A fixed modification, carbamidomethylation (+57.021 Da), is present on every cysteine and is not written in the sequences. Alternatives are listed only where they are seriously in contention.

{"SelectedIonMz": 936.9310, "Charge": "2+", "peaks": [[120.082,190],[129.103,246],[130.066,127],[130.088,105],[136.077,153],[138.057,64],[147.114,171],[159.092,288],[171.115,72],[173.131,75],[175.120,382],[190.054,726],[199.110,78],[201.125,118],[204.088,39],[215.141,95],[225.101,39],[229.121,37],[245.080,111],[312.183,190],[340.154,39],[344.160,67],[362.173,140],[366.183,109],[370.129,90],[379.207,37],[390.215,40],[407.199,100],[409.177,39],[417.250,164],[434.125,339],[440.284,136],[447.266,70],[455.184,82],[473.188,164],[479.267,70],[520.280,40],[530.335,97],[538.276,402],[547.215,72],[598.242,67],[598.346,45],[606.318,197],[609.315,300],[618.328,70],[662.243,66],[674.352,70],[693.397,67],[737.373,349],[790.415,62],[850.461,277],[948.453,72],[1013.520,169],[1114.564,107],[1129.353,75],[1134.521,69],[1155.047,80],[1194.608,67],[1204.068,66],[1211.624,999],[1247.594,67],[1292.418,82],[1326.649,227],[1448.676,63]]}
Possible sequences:
1. [Acetyl]-M[Oxidation]EDLDPTYIQAPEHR (0.99)
Chemical formula: C80H121N21O29S
Calculated mass: 1871.8360 Da
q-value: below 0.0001
Matched peaks:
136.077	imm Y
171.115	PT-CO internal
175.120	y1
190.054	b1
199.110	PT internal
201.125	DL-CO internal
229.121	DL internal
245.080	ED internal
312.183	y2
344.160	PTY-H2O internal
362.173	PTY internal
370.129	b3-CH4SO
434.125	b3
473.188	EDLD internal
538.276	y4
547.215	b4
598.242	b5-CH4SO
606.318	y10++
609.315	y5
662.243	b5
674.352	PTYIQA internal
737.373	y6
850.461	y7
1013.520	y8
1114.564	y9
1194.608	y10-NH3
1211.624	y10
1326.649	y11

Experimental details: Taxonomy: Arabidopsis thaliana. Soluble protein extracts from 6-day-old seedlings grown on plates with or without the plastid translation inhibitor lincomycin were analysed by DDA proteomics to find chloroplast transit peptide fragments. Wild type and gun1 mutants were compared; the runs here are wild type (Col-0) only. Recorded for this sample: strain: Col-0; genotype: wild type; material: seedlings (cotyledons); treatment: lincomycin; time: 6 days after sowing; extract: soluble protein fraction. Cleaved with trypsin. Instrument = Q Exactive.